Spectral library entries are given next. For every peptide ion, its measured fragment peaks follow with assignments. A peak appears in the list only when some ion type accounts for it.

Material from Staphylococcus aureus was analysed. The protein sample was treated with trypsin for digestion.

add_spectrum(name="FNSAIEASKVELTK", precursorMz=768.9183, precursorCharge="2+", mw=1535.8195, mz=np.array([120.0809, 129.1023, 130.0862, 147.1128, 202.0831, 230.1510, 243.1341, 245.0919, 248.1606, 262.1197, 273.1194, 331.1390, 349.1496, 361.2432, 402.1759, 403.1599, 420.1872, 490.2869, 589.3567, 594.8458, 629.3474, 638.3650, 686.3779, 695.3834, 717.4559, 759.9102, 804.4783, 875.5143, 1004.5616, 1117.6416, 1188.6810, 1275.7095]), intensity=np.array([6392, 2827, 1592, 2595, 1195, 837, 834, 1560, 2347, 4636, 1333, 3455, 1388, 1304, 3521, 1123, 2421, 1702, 1433, 1501, 945, 4231, 1097, 1545, 1460, 1528, 2993, 4143, 10000, 6436, 2849, 3298]), label=["imm F", "y1-H2O", "y1-NH3", "y1", "internal-NS", "y2-H2O", "internal-IE", "b2-NH3", "y2", "b2", "internal-NSA", "b3-H2O", "b3", "y3", "b4-H2O", "b4-NH3", "b4", "y4", "y5", "y11^2", "y12-H2O^2", "y12^2", "y13-H2O^2", "y13^2", "y6", "prec-H2O^2", "y7", "y8", "y9", "y10", "y11", "y12"])
Confidence: 0.99

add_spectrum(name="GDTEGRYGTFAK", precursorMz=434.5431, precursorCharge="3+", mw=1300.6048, mz=np.array([120.0810, 129.1026, 130.0867, 136.0760, 145.0615, 147.1131, 173.0561, 200.1397, 218.1511, 450.2404, 505.7608, 514.7637, 556.2787, 565.2874, 686.3457]), intensity=np.array([4289, 10000, 3922, 3624, 3162, 6318, 4083, 1137, 2201, 7582, 2321, 6233, 803, 6112, 871]), label=["imm F", "y1-H2O", "y1-NH3", "imm Y", "a2", "y1", "b2", "y2-H2O", "y2", "y8^2", "y9-H2O^2", "y9^2", "y10-H2O^2", "y10^2", "y6"])
Confidence: 0.99

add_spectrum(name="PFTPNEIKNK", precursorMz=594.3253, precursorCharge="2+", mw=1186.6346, mz=np.array([84.0815, 86.0973, 87.0559, 120.0811, 129.1026, 147.1132, 217.1340, 245.1290, 261.1565, 328.1653, 341.1449, 346.1739, 389.2537, 421.7416, 463.2571, 585.8069, 825.4457, 842.4774, 943.5166]), intensity=np.array([3324, 3035, 6236, 2803, 6069, 3616, 10000, 8853, 2102, 967, 1189, 5515, 2426, 1886, 993, 3463, 1656, 7105, 5039]), label=["imm K-NH3", "imm L/I", "imm N", "imm F", "y1-H2O", "y1", "a2", "b2", "y2", "b3-H2O", "internal-PNE", "b3", "y3", "y7^2", "y8-H2O^2", "prec-NH3^2", "y7-NH3", "y7", "y8"])
Confidence: 0.99

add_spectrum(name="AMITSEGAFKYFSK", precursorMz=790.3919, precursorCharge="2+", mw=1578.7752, mz=np.array([120.0808, 129.1024, 130.0863, 136.0757, 147.1127, 175.0901, 203.0848, 234.1455, 316.1679, 381.2128, 417.2164, 544.2773, 582.2952, 672.3725, 689.3528, 819.4337, 947.5032, 1163.5739, 1264.6216, 1377.7015]), intensity=np.array([3415, 8595, 2851, 5787, 7340, 4210, 10000, 3191, 2348, 2391, 2214, 2997, 2131, 1537, 1771, 1982, 5392, 6347, 7236, 2118]), label=["imm F", "y1-H2O", "y1-NH3", "imm Y", "y1", "a2", "b2", "y2", "b3", "y3", "b4", "y4", "y10^2", "y5", "y12^2", "y6", "y8", "y10", "y11", "y12"])
Confidence: 0.99